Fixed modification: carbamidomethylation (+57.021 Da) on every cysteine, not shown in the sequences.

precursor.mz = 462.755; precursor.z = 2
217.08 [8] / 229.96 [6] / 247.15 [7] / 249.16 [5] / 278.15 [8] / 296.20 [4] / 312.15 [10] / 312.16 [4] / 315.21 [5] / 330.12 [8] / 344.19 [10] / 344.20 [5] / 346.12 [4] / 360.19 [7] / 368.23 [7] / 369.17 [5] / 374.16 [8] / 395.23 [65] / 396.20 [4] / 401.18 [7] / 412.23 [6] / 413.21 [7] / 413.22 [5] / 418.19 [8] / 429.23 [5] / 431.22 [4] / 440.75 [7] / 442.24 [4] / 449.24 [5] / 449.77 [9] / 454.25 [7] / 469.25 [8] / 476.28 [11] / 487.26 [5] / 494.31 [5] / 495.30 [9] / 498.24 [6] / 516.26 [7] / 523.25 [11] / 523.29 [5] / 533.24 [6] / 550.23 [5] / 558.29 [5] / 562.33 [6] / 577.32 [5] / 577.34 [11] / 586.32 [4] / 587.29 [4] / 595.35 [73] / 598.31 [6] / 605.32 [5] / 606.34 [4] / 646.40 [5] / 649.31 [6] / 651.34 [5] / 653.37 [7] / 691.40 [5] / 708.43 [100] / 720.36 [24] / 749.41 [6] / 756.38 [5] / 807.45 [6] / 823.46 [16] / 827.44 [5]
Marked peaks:
- 395.23: y3
- 494.31: y4
- 595.35: y5
- 708.43: y6
- 823.46: y7
- 412.23: y7^2
- 217.08: b2
- 431.22: b4
- 577.34: y5-H2O
- 691.40: y6-NH3
- 312.16: b3-H2O
- 413.21: b4-H2O
- 454.25: prec-NH3^2
- 429.23: DLTV internal
- 449.24: TVFT internal
First choice: TDLTVFTK
Match confidence: 0.98
Chemical formula: C42H69N9O14
Calculated monoisotopic mass: 923.4964 Da
Bonds covered: 5 of 7
Order taken from the database: F6-K8

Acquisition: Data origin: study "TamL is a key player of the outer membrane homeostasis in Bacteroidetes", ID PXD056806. The analysed material came from Flavobacterium johnsoniae. Protein digestion was performed with trypsin. The instrument used was timsTOF Pro.